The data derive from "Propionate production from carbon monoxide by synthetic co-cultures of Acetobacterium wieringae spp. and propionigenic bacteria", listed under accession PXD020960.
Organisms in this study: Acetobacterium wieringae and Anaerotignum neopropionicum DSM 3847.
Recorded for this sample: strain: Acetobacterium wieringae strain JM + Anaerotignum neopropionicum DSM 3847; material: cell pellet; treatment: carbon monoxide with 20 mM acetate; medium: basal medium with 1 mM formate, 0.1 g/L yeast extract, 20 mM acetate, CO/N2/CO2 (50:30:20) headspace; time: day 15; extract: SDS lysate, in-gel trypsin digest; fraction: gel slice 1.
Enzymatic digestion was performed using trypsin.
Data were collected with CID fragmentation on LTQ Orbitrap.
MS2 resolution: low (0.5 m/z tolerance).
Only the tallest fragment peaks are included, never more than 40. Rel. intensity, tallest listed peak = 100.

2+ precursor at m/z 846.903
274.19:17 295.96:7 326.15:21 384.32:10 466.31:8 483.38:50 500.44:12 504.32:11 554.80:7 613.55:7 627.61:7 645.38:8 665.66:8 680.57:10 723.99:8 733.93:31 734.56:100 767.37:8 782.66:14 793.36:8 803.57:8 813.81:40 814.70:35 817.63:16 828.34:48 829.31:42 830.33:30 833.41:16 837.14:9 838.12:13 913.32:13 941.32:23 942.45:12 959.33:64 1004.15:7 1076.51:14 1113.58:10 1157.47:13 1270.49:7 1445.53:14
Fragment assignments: 734.56 [y6], 833.41 [y7 +V], 1076.51 [y9 +EN], 959.33 [b9], 1445.53 [b13], 941.32 [b9-H2O], 1157.47 [a11], 838.12 [prec-H2O²⁺], 942.45 [b9-H2O isotope]
Proposed peptides:
  ADEATEENVPEFITK (0.90)
Elemental formula: C73H113N17O29 | Intensity explained: 34% | Observed mass: 1691.791 Da | Residues whose order the peaks leave open: A1-E6, E7-N8, P10-I13, T14-K15